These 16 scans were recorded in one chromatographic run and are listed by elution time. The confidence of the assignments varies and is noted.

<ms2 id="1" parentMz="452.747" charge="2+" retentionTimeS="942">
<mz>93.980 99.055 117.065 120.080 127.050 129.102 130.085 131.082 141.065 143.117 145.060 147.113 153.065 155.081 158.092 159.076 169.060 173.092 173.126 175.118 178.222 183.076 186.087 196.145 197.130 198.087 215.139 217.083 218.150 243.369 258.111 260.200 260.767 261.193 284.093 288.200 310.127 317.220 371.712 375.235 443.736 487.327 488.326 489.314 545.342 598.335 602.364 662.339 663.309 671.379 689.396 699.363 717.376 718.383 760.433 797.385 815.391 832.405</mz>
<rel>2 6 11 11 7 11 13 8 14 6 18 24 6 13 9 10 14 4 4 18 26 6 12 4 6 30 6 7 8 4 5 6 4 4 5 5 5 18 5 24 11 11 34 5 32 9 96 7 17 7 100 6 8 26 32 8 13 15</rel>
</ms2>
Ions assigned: y_7+ (689.396) | y_6+ (602.364) | y_8+ (760.433) | y_5+ (545.342) | b_3-H2O+ (198.087) | y_3+ (375.235) | y_1+ (175.118) | b_2+ (145.060) | SA-H2O internal (141.065) | a_2+ (117.065) | SA internal (159.076) | y_1-NH3+ (158.092) | SA-CO internal (131.082) | b_2-H2O+ (127.050) | y_7-H2O+ (671.379) | y_2+ (288.200) | y_8-H2O++ (371.712)
Best candidate: GSASGGLSLR
Assignment confidence: 99%
Bond coverage: 7 of 9; Source protein: Uncharacterized protein (I4F81_002785, A0ACC3BS05)

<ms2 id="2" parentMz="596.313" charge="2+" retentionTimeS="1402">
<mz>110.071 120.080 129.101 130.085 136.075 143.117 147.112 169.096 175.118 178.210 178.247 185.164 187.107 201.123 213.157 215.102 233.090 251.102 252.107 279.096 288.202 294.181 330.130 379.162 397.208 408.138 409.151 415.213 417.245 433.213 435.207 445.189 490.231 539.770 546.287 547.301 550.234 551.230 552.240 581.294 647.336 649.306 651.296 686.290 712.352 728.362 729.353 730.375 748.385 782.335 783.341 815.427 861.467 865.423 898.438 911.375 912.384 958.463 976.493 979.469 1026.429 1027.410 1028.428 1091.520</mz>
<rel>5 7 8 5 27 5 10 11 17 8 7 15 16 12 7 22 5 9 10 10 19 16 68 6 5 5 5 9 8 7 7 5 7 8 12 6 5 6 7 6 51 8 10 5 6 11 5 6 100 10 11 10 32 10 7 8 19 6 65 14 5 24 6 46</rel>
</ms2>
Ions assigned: y_2+ (294.181) | a_2+ (185.164) | y_8+ (979.469) | y_6+ (728.362) | y_1+ (147.112) | y_7+ (865.423) | y_9++ (539.770) | y_1-H2O+ (129.101) | y_7++ (433.213) | imm F (120.080) | y_8++ (490.231) | b_2+ (213.157) | b_8+ (898.438) | y_5+ (581.294) | y_1-NH3+ (130.085) | imm H (110.071)
Best candidate: LVNHFSAEFK
Assignment confidence: 90%
Bond coverage: 7 of 9
Apparently also in the isolation window: VDDLTTEELR [z=2] - y_1+ (175.118) | b_2+ (215.102) | y_2+ (288.202) | b_3+ (330.130) | y_3+ (417.245) | y_4+ (546.287) | y_5+ (647.336) | y_6+ (748.385) | y_7+ (861.467) | y_8+ (976.493) | y_9+ (1091.520)

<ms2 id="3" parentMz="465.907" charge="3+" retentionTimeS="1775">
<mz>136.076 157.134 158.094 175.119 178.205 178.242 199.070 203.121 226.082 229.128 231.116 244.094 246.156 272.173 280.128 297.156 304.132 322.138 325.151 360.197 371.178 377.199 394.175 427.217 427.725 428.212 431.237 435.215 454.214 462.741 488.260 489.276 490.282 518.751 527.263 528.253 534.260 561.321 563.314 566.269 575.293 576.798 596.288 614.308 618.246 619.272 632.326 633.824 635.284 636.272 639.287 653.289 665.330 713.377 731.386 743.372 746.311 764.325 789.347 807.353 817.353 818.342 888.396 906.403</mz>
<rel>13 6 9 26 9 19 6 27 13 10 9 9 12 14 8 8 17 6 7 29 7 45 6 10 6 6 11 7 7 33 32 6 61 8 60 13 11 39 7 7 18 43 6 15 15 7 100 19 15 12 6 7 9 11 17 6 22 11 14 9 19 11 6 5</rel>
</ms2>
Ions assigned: y_6+ (488.260) | y_4+ (360.197) | a_2+ (203.121) | y_1+ (175.119) | y_7+ (575.293) | ASY-H2O internal (304.132) | y_9+ (731.386) | y_8-H2O+ (614.308) | imm Y (136.076) | y_2+ (246.156) | y_5+ (431.237) | y_9-H2O+ (713.377) | y_2-NH3+ (229.128) | b_6+ (665.330) | b_2+ (231.116) | y_1-NH3+ (158.094) | b_4-H2O+ (371.178) | ASY internal (322.138)
Best candidate: MVASYLVGSGAGGAR
Assignment confidence: 99%
Bond coverage: 8 of 14; Source protein: Uncharacterized protein (I4F81_007035, A0ACC3C3F5)

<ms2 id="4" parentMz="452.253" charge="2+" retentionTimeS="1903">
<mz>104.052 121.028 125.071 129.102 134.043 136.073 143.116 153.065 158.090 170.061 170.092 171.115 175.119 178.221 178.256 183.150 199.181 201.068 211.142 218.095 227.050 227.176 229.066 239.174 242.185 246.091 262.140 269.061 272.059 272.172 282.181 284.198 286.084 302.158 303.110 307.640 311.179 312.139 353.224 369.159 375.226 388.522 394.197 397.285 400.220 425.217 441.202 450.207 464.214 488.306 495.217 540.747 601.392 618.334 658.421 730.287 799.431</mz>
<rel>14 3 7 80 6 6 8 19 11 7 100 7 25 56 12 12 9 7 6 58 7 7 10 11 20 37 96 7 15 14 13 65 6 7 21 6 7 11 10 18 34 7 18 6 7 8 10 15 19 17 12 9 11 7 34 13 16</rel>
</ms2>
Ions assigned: y_2+ (262.140) | GIL internal (284.198) | a_2+ (218.095) | b_2+ (246.091) | y_3+ (375.226) | y_6+ (658.421) | b_3+ (303.110) | y_4+ (488.306) | imm M (104.052) | y_5+ (601.392) | b_2-NH3+ (229.066) | y_1+ (134.043) | b_3-NH3+ (286.084)
Best candidate: NMGILIKD
Assignment confidence: 99%
Bond coverage: 6 of 7

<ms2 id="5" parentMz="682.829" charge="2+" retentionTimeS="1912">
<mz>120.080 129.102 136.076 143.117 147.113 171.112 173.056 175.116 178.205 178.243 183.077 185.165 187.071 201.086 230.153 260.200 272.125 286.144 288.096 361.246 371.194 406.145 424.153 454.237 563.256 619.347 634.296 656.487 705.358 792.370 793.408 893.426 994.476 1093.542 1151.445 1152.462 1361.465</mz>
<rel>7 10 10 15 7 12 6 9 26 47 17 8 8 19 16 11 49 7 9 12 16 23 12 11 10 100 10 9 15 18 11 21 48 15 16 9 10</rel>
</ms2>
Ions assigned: b_3+ (272.125) | y_10+ (994.476) | y_9+ (893.426) | b_2+ (201.086) | y_8+ (792.370) | b_2-H2O+ (183.077) | b_4+ (371.194) | y_11+ (1093.542) | b_5-H2O+ (454.237) | y_6+ (634.296) | y_5+ (563.256) | y_1+ (175.116)
Best candidate: (ac)-SAAVTTSAADAMAR
Assignment confidence: 99%
Bond coverage: 8 of 13; Source protein: Uncharacterized protein (I4F81_004163, A0ACC3BUL9)

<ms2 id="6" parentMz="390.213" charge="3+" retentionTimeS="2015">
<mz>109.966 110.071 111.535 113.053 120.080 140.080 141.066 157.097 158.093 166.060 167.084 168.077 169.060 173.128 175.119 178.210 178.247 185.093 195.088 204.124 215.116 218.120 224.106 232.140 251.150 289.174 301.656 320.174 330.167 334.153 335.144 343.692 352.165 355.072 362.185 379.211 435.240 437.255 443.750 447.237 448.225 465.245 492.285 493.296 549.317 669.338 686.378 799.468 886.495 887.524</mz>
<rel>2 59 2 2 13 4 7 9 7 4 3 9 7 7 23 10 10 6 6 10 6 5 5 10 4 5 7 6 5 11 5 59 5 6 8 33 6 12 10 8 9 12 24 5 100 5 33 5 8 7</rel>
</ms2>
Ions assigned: y_5+ (549.317) | y_6++ (343.692) | imm H (110.071) | y_6+ (686.378) | y_3+ (379.211) | y_1+ (175.119) | imm F (120.080) | b_5-H2O+ (465.245) | y_8++ (443.750) | y_2+ (232.140) | b_2-H2O+ (168.077) | PS-CO internal (157.097) | y_8+ (886.495) | y_3-NH3+ (362.185) | a_2+ (158.093) | b_2-NH3+ (169.060) | b_6-H2O++ (301.656) | PS internal (185.093) | HG internal (195.088) | y_8-NH3++ (435.240) | y_2-NH3+ (215.116) | b_4-H2O+ (352.165) | y_7+ (799.468) | b_7-H2O++ (330.167) | LH internal (251.150) | PS-H2O internal (167.084)
Best candidate: QGPSLHGLFGR
Assignment confidence: 99%
Bond coverage: 7 of 10; Source protein: Uncharacterized protein (I4F81_006421, A0ACC3C139)

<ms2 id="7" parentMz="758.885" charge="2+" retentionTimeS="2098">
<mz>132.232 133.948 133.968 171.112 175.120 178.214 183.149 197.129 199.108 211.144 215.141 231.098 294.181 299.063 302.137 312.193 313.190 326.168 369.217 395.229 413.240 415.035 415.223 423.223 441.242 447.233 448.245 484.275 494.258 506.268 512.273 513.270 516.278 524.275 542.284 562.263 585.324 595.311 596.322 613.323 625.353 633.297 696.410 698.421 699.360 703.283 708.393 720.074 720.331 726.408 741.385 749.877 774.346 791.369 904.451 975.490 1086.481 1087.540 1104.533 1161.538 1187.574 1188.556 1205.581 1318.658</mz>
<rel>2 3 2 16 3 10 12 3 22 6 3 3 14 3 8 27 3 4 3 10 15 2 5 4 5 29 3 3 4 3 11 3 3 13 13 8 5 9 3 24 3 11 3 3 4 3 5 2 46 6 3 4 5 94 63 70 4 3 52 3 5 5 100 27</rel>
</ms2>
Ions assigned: y_12+ (1205.581) | y_8+ (791.369) | y_10+ (975.490) | y_9+ (904.451) | y_11+ (1104.533) | y_7+ (720.331) | y_4+ (447.233) | b_3+ (312.193) | y_13+ (1318.658) | b_6+ (613.323) | b_2+ (199.108) | a_2+ (171.112) | b_4+ (413.240) | b_3-H2O+ (294.181) | b_5-H2O+ (524.275) | b_5+ (542.284) | PI-CO internal (183.149) | y_6+ (633.297) | PITEA internal (512.273) | b_4-H2O+ (395.229) | b_6-H2O+ (595.311) | TEA internal (302.137) | y_5+ (562.263) | b_7+ (726.408) | PI internal (211.144) | b_7-H2O+ (708.393) | ITEA internal (415.223) | a_6+ (585.324) | y_8-NH3+ (774.346) | y_12-H2O+ (1187.574) | y_12-NH3+ (1188.556) | y_14-H2O++ (699.360) | p-H2O++ (749.877) | IT internal (215.141) | TE internal (231.098) | IT-H2O internal (197.129) | y_1+ (175.120)
Best candidate: TPITEAIASADSQGR
Assignment confidence: 99%
Bond coverage: 11 of 14; Source protein: C-phycocyanin alpha chain (cpcA, Q1XDA9)

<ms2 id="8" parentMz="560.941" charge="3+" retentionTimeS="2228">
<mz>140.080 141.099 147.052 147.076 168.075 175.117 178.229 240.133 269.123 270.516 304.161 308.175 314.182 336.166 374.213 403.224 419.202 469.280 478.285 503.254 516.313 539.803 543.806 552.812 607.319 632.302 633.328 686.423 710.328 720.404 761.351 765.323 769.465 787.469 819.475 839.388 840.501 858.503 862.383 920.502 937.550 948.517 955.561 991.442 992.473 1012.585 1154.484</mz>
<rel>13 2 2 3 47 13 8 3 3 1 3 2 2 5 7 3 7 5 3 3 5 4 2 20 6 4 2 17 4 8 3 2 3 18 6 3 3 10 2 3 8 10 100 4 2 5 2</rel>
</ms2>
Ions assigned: y_1+ (175.117) | y_3+ (374.213) | y_5+ (632.302) | y_8+ (991.442) | y_6+ (761.351) | y_4+ (503.254) | y_7+ (862.383) | y_9+ (1154.484)
Best candidate: GVGTVLYETEEEAQR
Assignment confidence: 90%
Bond coverage: 8 of 14; Source protein: Uncharacterized protein (I4F81_004293, A0ACC3BUY1)

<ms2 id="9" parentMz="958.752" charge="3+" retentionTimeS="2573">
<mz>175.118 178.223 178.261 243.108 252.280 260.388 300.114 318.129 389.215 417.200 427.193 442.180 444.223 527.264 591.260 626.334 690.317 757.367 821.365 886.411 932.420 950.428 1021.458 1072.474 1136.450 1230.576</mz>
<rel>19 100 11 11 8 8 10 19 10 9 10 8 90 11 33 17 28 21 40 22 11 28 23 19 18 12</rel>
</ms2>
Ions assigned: y_4+ (444.223) | y_7+ (821.365) | y_5+ (591.260) | y_6+ (690.317) | y_9+ (1021.458) | b_9-NH3+ (886.411) | y_7-CH4SO+ (757.367) | y_1+ (175.118) | b_3+ (318.129) | y_10-CH4SO+ (1072.474) | y_10+ (1136.450) | NQ internal (243.108) | b_3-H2O+ (300.114) | y_4-NH3+ (427.193) | b_4+ (417.200)
Best candidate: TTDVTGTINQFTADDGTDAEMVM(ox)PGDR
Assignment confidence: 90%
Bond coverage: 9 of 26

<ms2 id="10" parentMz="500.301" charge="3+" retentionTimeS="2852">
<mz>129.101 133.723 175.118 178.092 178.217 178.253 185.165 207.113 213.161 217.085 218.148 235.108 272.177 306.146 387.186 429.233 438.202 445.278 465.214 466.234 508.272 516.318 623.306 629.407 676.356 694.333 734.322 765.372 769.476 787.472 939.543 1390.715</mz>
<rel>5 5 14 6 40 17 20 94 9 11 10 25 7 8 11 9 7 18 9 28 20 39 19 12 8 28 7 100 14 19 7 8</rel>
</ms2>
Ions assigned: y_6+ (516.318) | a_2+ (185.165) | y_9+ (787.472) | y_5+ (445.278) | y_9-H2O+ (769.476) | y_7+ (629.407) | y_2+ (218.148) | b_2+ (213.161) | b_4+ (429.233) | y_1-H2O+ (129.101)
Best candidate: LVSEIGIGTIAAGVAK
Assignment confidence: 90%
Bond coverage: 7 of 15

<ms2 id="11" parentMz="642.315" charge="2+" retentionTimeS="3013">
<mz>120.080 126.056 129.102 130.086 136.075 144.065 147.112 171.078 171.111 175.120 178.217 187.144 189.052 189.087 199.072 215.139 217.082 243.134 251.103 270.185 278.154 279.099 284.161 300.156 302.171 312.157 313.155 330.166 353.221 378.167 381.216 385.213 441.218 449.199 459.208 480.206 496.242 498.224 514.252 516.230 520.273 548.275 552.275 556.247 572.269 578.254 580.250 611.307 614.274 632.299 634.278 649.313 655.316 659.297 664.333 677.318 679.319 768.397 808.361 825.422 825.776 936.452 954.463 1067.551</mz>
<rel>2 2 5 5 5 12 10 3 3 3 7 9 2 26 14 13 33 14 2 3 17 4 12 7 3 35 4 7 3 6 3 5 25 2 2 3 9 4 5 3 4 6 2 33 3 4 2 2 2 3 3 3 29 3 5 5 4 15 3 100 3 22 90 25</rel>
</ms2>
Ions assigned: y_7+ (825.422) | y_8+ (954.463) | b_3-H2O+ (312.157) | y_4+ (556.247) | b_2+ (217.082) | y_5+ (655.316) | a_2+ (189.087) | y_3+ (441.218) | y_9+ (1067.551) | y_8-H2O+ (936.452) | y_2+ (278.154) | y_6+ (768.397) | b_2-H2O+ (199.072) | IE internal (243.134) | TI internal (215.139) | y_1+ (147.112) | TI-CO internal (187.144) | IEG internal (300.156) | b_3+ (330.166) | VDY internal (378.167) | y_1-H2O+ (129.102) | imm Y (136.075) | y_1-NH3+ (130.086) | b_5-H2O+ (498.224) | DY internal (279.099) | b_5+ (516.230) | a_3+ (302.171) | b_4+ (459.208) | DY-CO internal (251.103) | b_6-H2O+ (611.307)
Best candidate: DTIEGLVDYMK
Assignment confidence: 99%
Bond coverage: 9 of 10

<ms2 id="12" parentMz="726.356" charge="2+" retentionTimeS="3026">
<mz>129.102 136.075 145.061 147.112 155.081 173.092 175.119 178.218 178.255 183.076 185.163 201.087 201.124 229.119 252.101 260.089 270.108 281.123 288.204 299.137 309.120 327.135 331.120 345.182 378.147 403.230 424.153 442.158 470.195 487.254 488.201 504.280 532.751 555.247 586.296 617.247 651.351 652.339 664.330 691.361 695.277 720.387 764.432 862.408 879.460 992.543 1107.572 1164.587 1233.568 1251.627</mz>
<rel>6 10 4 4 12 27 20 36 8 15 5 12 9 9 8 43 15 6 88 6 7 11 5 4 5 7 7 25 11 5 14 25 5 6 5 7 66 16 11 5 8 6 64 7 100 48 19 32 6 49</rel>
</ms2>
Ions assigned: y_7+ (879.460) | y_2+ (288.204) | y_5+ (651.351) | y_6+ (764.432) | y_11+ (1251.627) | y_8+ (992.543) | SGD internal (260.089) | y_10+ (1164.587) | a_2+ (173.092) | y_4+ (504.280) | b_5-H2O+ (442.158) | y_1+ (175.119) | y_9+ (1107.572) | b_2-H2O+ (183.076) | b_3-H2O+ (270.108) | b_2+ (201.087) | b_4-H2O+ (327.135) | DL internal (229.119) | DL-CO internal (201.124) | y_3+ (403.230) | b_6-H2O+ (555.247) | y_4-NH3+ (487.254) | SG internal (145.061)
Best candidate: EASGDLDLFTDIR
Assignment confidence: 99%
Bond coverage: 11 of 12; Source protein: Uncharacterized protein (I4F81_012744, A0ACC3CK57)

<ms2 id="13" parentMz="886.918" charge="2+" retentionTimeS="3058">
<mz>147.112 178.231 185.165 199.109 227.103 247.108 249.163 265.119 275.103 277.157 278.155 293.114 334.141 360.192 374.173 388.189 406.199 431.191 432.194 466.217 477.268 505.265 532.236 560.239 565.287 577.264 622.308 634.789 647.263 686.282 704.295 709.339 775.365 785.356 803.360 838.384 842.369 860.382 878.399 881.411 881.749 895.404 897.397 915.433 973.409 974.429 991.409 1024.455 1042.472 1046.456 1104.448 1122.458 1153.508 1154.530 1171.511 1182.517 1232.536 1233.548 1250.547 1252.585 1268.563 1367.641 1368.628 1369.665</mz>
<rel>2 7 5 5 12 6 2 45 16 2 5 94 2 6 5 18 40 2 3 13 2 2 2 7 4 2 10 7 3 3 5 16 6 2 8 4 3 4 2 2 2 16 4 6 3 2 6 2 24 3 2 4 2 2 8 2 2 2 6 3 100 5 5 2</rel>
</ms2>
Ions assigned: y_12+ (1268.563) | b_2+ (293.114) | a_2+ (265.119) | b_3+ (406.199) | y_10+ (1042.472) | b_3-H2O+ (388.189) | y_9+ (895.404) | b_2-H2O+ (275.103) | y_7+ (709.339) | y_4+ (466.217) | PE internal (227.103) | y_6+ (622.308) | y_11+ (1171.511) | y_12++ (634.789) | PEFGE internal (560.239) | y_12-H2O+ (1250.547) | PEF internal (374.173) | y_2+ (278.155) | y_13+ (1367.641) | PE-CO internal (199.109) | y_8+ (838.384) | y_5+ (565.287) | PEFG internal (431.191) | b_4+ (505.265) | y_11-H2O+ (1153.508) | y_1+ (147.112) | y_10-H2O+ (1024.455) | p-NH3++ (878.399) | EFG internal (334.141) | YL internal (277.157) | YL-CO internal (249.163) | y_11-H2O++ (577.264)
Best candidate: EYLVPEFGESGVGMMK
Assignment confidence: 99%
Bond coverage: 13 of 15; Source protein: Uncharacterized protein (I4F81_003334, A0ACC3BRW8)

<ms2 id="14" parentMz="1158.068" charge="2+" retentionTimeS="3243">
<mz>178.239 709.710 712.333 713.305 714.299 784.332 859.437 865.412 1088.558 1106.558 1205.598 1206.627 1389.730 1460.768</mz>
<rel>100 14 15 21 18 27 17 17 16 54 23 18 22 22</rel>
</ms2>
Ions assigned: y_11+ (1106.558) | b_11+ (784.332) | y_12+ (1205.598) | y_15+ (1460.768) | y_14+ (1389.730) | y_8+ (865.412) | y_11-H2O+ (1088.558)
Best candidate: (ac)-AAADGGGGGGAAAALVGALDQGTTSTR
Assignment confidence: 60%

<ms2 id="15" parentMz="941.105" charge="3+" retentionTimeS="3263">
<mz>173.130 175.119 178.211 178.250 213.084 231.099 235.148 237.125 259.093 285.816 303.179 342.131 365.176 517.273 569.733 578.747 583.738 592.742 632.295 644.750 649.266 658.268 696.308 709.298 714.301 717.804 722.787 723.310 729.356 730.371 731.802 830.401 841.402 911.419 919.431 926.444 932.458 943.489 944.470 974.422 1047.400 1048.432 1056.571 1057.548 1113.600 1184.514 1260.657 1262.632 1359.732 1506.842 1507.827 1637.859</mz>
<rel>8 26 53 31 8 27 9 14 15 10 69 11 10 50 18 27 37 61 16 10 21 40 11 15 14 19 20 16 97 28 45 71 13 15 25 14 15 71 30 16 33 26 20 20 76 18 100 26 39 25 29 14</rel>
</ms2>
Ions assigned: y_12+ (1260.657) | y_7+ (729.356) | y_11+ (1113.600) | y_9+ (943.489) | y_8+ (830.401) | y_3+ (303.179) | b_10++ (592.742) | y_5+ (517.273) | b_12++ (731.802) | b_11++ (658.268) | y_13+ (1359.732) | b_10-H2O++ (583.738) | b_9+ (1047.400) | a_2+ (231.099) | y_1+ (175.119) | b_11-H2O++ (649.266) | y_10+ (1056.571) | b_12-H2O++ (722.787) | y_6+ (632.295) | b_2+ (259.093) | b_6-H2O+ (714.301) | y_9-NH3+ (926.444) | y_15+ (1637.859) | b_3-H2O+ (342.131) | y_7++ (365.176)
Best candidate: EETEKDGEEHMFVFGLLTPDVDGAR
Assignment confidence: 99%
Bond coverage: 15 of 24; Source protein: Uncharacterized protein (I4F81_011762, A0ACC3CG76)

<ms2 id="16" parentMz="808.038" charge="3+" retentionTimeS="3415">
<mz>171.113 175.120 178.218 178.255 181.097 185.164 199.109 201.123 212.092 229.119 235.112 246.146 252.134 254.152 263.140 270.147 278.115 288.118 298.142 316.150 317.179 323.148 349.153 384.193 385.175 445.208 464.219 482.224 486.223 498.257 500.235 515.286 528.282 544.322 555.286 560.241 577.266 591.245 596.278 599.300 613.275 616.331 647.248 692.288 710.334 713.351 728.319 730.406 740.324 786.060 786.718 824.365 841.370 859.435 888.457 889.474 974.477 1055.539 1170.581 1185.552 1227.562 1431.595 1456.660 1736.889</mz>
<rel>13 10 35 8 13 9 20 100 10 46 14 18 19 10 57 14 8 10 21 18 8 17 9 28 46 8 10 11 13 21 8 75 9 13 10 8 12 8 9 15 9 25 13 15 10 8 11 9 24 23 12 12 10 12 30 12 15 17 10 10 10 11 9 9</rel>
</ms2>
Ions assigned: a_2+ (201.123) | y_5+ (515.286) | b_2+ (229.119) | y_6+ (616.331) | b_6+ (740.324) | y_5-NH3+ (498.257) | b_3-H2O+ (298.142) | PTA-H2O internal (252.134) | b_3+ (316.150) | y_2+ (246.146) | y_9-NH3+ (974.477) | y_6-NH3+ (599.300) | PTA internal (270.147) | b_5+ (577.266) | b_13+ (1431.595) | b_7+ (841.370) | DTA internal (288.118) | SFN internal (349.153) | y_3+ (317.179) | b_4-H2O+ (445.208) | b_5-NH3+ (560.241)
Best candidate: DISFNYTSTDTADFVETPTANI
Assignment confidence: 90%
Bond coverage: 10 of 21

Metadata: Source species: Pyropia haitanensis. Protease used: trypsin. How were the spectra acquired? On Orbitrap Fusion Lumos, using HCD.